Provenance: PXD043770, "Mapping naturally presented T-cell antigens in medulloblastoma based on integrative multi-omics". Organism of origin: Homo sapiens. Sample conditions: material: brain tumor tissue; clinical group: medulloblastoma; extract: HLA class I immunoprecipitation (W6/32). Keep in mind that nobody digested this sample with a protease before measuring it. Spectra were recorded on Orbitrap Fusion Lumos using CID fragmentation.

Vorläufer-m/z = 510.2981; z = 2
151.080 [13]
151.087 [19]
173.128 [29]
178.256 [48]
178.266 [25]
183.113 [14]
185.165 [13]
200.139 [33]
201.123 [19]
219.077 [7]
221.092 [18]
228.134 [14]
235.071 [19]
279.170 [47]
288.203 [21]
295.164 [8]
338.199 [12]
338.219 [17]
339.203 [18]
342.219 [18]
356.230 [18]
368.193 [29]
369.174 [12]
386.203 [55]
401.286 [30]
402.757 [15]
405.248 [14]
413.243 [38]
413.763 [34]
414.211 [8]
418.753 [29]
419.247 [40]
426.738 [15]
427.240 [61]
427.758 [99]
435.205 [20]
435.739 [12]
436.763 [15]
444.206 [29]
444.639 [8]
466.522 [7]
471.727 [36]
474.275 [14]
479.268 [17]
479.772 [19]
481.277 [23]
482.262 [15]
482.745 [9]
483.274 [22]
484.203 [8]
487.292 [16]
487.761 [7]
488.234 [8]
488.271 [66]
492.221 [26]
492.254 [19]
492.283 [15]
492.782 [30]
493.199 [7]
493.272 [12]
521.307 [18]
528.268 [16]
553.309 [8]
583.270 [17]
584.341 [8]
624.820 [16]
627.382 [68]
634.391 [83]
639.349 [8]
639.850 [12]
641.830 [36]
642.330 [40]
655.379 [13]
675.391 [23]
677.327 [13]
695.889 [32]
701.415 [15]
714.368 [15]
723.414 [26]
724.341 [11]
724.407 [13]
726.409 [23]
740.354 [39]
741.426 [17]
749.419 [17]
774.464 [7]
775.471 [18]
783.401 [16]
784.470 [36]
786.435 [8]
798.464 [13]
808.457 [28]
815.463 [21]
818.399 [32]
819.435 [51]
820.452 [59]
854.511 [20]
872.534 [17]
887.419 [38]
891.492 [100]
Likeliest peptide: KAADLKNLF
Estimated probability: 99%
Alternatives: nothing close
Molecular formula: C47H78N12O13 | Matched intensity: 34% | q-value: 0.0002 | Source protein: SAFB-like transcription modulator (SLTM, Q9NWH9) | Position in protein: 396-404 | Organism: Homo sapiens | Precursor neutral mass: 1018.582 Da | Residues whose order the peaks leave open: none
Fragment annotation:
- 183.113: b2-NH3
- 200.139: b2
- 279.170: y2
- 356.230: int. LKN
- 368.193: b4-H2O
- 369.174: b4-NH3
- 386.203: b4
- 418.753: b8-H2O 2+
- 419.247: b8-NH3 2+
- 427.758: b8 2+
- 481.277: b5-H2O
- 482.262: b5-NH3
- 521.307: y4
- 627.382: b6
- 634.391: y5
- 723.414: b7-H2O
- 741.426: b7
- 749.419: y6
- 820.452: y7
- 854.511: b8
- 891.492: y8